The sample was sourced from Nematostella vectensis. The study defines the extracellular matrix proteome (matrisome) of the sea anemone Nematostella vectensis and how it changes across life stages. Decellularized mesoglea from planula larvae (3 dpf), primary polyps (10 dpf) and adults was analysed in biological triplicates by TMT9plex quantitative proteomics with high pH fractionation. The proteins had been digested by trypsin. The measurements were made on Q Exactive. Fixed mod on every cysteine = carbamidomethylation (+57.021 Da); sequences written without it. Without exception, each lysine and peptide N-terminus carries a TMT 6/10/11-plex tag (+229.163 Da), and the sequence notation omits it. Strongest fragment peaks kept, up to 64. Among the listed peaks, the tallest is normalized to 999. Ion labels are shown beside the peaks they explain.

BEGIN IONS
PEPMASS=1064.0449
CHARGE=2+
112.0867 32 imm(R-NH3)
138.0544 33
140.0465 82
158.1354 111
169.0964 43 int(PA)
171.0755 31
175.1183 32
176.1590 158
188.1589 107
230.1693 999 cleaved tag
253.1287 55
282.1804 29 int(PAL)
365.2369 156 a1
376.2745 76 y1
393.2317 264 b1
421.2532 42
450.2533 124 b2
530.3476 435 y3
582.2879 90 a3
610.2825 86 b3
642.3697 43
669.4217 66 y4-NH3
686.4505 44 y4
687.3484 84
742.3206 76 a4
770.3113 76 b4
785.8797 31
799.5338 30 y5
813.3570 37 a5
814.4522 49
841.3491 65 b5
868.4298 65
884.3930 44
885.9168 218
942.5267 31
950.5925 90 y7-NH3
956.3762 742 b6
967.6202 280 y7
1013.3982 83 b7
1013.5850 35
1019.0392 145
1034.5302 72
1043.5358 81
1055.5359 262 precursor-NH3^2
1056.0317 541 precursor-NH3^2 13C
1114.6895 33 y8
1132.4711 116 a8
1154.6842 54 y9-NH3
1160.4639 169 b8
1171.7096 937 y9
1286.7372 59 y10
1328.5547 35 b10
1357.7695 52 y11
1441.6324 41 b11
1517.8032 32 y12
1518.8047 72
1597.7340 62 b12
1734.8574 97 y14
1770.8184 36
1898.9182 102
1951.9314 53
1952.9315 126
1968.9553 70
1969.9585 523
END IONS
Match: YGCCADGFPALRPGK
How sure: high
Modifications: only the fixed ones
Theoretical neutral mass: 2126.0807 Da
Matched intensity: 72%
Bonds covered: 12 of 14
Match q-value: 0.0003
Organism: Nematostella vectensis
Observed mass: 2126.075 Da
Residues the ladder does not order: P9-A10, P13-G14